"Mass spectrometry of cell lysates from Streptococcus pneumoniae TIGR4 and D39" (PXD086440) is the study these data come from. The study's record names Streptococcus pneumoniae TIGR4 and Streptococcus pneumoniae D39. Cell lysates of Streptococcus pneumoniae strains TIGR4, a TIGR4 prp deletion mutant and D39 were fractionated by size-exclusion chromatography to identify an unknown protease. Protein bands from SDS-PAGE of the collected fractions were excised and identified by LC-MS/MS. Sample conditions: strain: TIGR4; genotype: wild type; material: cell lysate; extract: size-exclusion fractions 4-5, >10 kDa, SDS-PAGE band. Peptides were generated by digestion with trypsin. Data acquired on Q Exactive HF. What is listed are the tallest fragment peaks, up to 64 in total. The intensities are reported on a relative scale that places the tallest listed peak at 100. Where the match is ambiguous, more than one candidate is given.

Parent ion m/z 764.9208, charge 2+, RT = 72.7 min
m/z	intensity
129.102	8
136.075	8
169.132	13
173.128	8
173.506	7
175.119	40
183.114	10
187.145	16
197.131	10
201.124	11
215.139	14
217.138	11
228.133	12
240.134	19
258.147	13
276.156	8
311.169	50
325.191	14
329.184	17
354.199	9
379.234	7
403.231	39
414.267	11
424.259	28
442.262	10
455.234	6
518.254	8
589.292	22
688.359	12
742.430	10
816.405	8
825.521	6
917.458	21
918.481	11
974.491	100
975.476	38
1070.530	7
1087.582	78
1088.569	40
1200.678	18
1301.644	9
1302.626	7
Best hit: AGVTILGTQVADLDR, firm, 99%
Modifications: none | Chemical formula: C65H113N19O23 | Monoisotopic mass: 1527.8257 Da | Mass error: +0.9 ppm | Matched intensity: 68% | Neutral mass: 1527.827 Da | Residues whose order the peaks leave open: A1-V3, L13-D14
Explained peaks:
129.102	8	none
136.075	8	none
169.132	13	none
173.128	8	int. VT-28
173.506	7	none
175.119	40	y1
183.114	10	int. VT-18
187.145	16	int. TI-28
197.131	10	none
201.124	11	int. VT
215.139	14	int. TI
217.138	11	none
228.133	12	b3
240.134	19	none
258.147	13	none
276.156	8	none
311.169	50	b4-18
325.191	14	none
329.184	17	b4
354.199	9	none
379.234	7	none
403.231	39	y3
414.267	11	a5
424.259	28	b5-18
442.262	10	b5
455.234	6	none
518.254	8	y4
589.292	22	y5
688.359	12	y6
742.430	10	none
816.405	8	y7
825.521	6	none
917.458	21	y8
918.481	11	none
974.491	100	y9
975.476	38	none
1070.530	7	y10-17
1087.582	78	y10
1088.569	40	none
1200.678	18	y11
1301.644	9	none
1302.626	7	none